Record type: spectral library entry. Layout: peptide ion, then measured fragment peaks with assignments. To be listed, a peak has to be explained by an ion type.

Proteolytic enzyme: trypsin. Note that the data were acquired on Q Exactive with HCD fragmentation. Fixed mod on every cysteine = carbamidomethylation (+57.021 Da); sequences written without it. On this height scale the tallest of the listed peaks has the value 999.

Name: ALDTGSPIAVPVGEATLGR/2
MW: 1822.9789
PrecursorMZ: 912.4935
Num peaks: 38
157.13 30 a2+
175.12 18 y1+
183.15 26 PI-CO internal
185.13 34 b2+
211.14 24 PI internal
217.08 33 DT internal
232.14 31 y2+
282.18 63 PIA internal
300.15 45 b3+
361.13 20 DTGS internal
369.21 15 SPIA internal
381.25 74 PIAV internal
401.20 30 b4+
446.27 18 y4+
458.22 23 b5+
517.31 28 y5+
527.24 87 b6-H2O+
545.25 135 b6+
624.30 28 b7-H2O+
640.37 79 y13++
642.30 32 b7+
703.37 57 y7+
737.38 39 b8-H2O+
755.39 40 b8+
802.44 14 y8+
808.42 35 b9-H2O+
826.43 51 b9+
881.48 16 y9-H2O+
899.49 999 y9+
903.49 18 precursor-H2O++
907.49 59 b10-H2O+
925.49 76 b10+
998.56 179 y10+
1069.60 225 y11+
1182.68 34 y12+
1279.73 525 y13+
1366.76 55 y14+
1423.78 64 y15+
ID confidence: secure

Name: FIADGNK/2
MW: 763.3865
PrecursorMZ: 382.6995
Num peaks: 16
84.08 99 imm(K-NH3)
86.10 999 imm(L/I)
88.04 12 imm(D)
120.08 401 imm(F)
129.10 233 y1-H2O+
130.09 70 y1-NH3+
147.11 157 y1+
185.13 28 IA internal
187.07 16 AD internal
233.16 373 a2+
261.16 72 b2+
318.18 119 y3+
433.20 36 y4+
486.23 13 b5-H2O+
504.24 346 b5+
617.32 25 y6+
ID confidence: secure

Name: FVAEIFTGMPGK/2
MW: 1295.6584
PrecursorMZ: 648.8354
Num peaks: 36
102.05 27 imm(E)
120.08 690 imm(F)
129.10 39 y1-H2O+
130.09 22 y1-NH3+
143.12 19 VA-CO internal
147.11 58 y1+
155.08 17 PG internal
171.11 31 VA internal
173.09 50 AE-CO internal
201.09 132 AE internal
204.13 65 y2+
219.15 999 a2+
247.14 475 b2+
249.12 22 FT internal
261.16 21 IF internal
283.17 48 y3-H2O+
300.15 42 VAE internal
301.19 721 y3+
314.17 61 AEI internal
318.18 145 b3+
413.24 20 VAEI internal
419.23 38 a4+
429.21 16 b4-H2O+
432.23 56 y4+
447.22 151 b4+
461.24 31 AEIF internal
489.25 103 y5+
532.31 20 a5+
560.30 21 b5+
590.29 134 y6+
719.35 24 y7-H2O+
737.36 324 y7+
850.44 199 y8+
979.48 137 y9+
1050.52 546 y10+
1149.59 29 y11+
ID confidence: secure

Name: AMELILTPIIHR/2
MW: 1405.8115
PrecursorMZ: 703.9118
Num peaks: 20
102.06 90 imm(E)
110.07 103 imm(H)
175.09 257 a2+
175.12 345 y1+
199.18 224 LI-CO internal
203.08 425 b2+
215.14 158 LT internal
227.17 140 LI internal
243.13 150 EL internal
312.18 84 y2+
332.12 646 b3+
374.17 88 MEL internal
417.21 135 a4+
445.21 555 b4+
530.30 84 a5+
558.30 187 b5+
635.40 664 y5+
736.45 641 y6+
849.53 999 y7+
962.61 430 y8+
ID confidence: secure